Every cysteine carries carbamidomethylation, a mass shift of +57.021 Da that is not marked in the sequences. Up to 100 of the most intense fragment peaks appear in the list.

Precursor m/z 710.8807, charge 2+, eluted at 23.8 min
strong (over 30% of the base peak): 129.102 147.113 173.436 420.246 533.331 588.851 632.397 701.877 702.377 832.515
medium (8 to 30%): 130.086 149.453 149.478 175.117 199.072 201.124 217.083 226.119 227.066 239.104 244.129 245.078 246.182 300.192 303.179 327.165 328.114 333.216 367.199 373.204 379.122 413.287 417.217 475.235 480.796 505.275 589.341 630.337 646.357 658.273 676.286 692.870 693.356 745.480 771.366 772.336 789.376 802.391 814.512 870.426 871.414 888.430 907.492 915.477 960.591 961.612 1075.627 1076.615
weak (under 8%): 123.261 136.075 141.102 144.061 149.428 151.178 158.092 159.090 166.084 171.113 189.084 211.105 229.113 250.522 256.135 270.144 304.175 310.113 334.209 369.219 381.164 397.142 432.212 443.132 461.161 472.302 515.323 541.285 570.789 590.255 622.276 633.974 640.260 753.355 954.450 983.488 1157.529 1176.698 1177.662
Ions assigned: 147.11 [y1+ +K] | 246.18 [y2+ +V] | 333.22 [y3+ +S] | 420.25 [y4+ +S] | 533.33 [y5+ +L] | 632.40 [y6+ +V] | 745.48 [y7+ +I] | 832.52 [y8+ +S] | 960.59 [y9+ +K] | 1075.63 [y10+ +D] | 1176.70 [y11+ +T] | 588.85 [y11++] | 646.36 [y12++ +D] | 245.08 [b2+ +ED] | 676.29 [b6+] | 789.38 [b7+ +I] | 888.43 [b8+ +V] | 129.10 [y1-H2O+] | 130.09 [y1-NH3+] | 515.32 [y5-H2O+] | 814.51 [y8-H2O+] | 472.30 [y9-NH3++] | 227.07 [b2-H2O+] | 328.11 [b3-H2O+] | 658.27 [b6-H2O+] | 771.37 [b7-H2O+] | 772.34 [b7-NH3+] | 870.43 [b8-H2O+] | 871.41 [b8-NH3+] | 983.49 [b9-H2O+] | 217.08 [a2+] | 701.88 [p-H2O++] | 702.38 [p-NH3++] | 201.12 [int. SI] | 244.13 [int. DK] | 300.19 [int. SIV] | 432.21 [int. TDKS]
Match: EDTDKSIVLSSVK - toss-up / EDTDKSIVISSVK - toss-up
I/L variants: identical fragment masses.

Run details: The sample was taken from Fusobacterium nucleatum subsp. nucleatum ATCC 23726. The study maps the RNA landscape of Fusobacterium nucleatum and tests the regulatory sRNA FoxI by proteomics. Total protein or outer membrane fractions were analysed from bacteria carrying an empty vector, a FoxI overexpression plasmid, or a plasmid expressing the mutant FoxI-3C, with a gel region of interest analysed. The sample: strain: ATCC 23726. Cleaved with trypsin. The fragmentation method was HCD, and the measurements were made on Orbitrap Fusion.